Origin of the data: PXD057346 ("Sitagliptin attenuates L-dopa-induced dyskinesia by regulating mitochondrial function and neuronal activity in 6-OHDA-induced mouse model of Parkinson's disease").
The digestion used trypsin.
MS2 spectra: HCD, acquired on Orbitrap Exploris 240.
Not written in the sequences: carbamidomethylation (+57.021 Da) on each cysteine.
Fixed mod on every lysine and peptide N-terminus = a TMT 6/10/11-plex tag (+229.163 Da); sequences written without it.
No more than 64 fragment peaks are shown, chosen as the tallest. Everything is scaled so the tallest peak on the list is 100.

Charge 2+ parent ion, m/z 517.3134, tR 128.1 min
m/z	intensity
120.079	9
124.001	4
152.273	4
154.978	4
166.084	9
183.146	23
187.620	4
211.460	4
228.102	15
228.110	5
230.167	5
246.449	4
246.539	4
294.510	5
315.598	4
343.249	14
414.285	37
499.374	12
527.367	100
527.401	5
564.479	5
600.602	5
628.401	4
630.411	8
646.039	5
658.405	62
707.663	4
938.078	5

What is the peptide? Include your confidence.
IALMPLF, 95%

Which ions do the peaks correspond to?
[(120.08, "Imm-F"), (166.08, "y1"), (230.17, "whole tag"), (343.25, "b1"), (414.29, "b2"), (499.37, "a3"), (527.37, "b3"), (630.41, "a4"), (658.41, "b4")]

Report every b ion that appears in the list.
b1, b2, b3 and b4.

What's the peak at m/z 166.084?
m/z 166.084 is identified as y1, representing the last residue (F), charge 1+.

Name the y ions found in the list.
y1.